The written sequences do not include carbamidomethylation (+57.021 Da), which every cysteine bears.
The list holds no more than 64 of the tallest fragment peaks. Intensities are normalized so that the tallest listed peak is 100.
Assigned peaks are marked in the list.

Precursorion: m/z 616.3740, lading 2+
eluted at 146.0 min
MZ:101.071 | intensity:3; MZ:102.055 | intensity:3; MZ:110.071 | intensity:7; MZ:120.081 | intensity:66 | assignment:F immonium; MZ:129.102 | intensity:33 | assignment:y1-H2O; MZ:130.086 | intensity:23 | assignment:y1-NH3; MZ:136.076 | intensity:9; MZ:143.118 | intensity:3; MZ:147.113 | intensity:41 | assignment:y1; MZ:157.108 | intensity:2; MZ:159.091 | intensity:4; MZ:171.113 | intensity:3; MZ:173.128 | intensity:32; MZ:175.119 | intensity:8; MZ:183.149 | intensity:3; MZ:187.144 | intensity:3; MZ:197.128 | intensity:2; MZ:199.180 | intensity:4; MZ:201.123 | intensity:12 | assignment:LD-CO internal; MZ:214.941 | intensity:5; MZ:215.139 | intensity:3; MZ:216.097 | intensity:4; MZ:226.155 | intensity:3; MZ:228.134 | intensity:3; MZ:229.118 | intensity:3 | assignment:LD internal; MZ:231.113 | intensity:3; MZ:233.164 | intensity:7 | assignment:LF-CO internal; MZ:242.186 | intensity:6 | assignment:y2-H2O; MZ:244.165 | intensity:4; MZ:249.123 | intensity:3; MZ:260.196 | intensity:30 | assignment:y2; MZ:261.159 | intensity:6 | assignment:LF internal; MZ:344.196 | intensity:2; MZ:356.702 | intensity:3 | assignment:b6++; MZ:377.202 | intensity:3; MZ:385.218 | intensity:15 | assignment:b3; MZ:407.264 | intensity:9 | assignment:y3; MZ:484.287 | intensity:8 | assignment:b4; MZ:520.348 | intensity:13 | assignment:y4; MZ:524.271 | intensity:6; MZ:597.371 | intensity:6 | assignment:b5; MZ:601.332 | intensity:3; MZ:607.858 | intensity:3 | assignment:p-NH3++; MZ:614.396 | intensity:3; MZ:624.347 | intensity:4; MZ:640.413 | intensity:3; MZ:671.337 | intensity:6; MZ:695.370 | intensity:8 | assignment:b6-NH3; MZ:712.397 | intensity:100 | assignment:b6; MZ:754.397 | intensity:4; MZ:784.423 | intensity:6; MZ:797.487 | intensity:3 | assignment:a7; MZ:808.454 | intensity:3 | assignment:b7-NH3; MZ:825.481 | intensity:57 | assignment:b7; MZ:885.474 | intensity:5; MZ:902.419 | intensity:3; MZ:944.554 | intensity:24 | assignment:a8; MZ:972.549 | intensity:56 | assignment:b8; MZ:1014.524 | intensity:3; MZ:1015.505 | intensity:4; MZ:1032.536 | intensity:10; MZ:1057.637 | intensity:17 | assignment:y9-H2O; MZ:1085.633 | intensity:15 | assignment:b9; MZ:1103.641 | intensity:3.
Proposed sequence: RLDVIDLFLK
Conf.: confident, 99%
PTMs: none
Calculated monoisotopic mass: 1230.7336 Da
Error: -0.1 ppm
Matched intensity: 76%
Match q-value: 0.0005
Observed mass: 1230.733 Da
Residues the ladder does not order: R1-D3

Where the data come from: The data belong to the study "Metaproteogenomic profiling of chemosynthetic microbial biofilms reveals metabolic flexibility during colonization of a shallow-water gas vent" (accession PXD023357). Conditions of this sample: organism: microbial mat metagenome (Epsilon- and Gammaproteobacteria); material: filamentous microbial biofilm; setting: shallow-water marine gas vent, about 3 m depth; extract: total protein, Laemmli buffer and urea, in-gel trypsin digest; method: label-free nanoLC-MS/MS, C18, Q Exactive HF, data-dependent acquisition. Digestion was done with trypsin.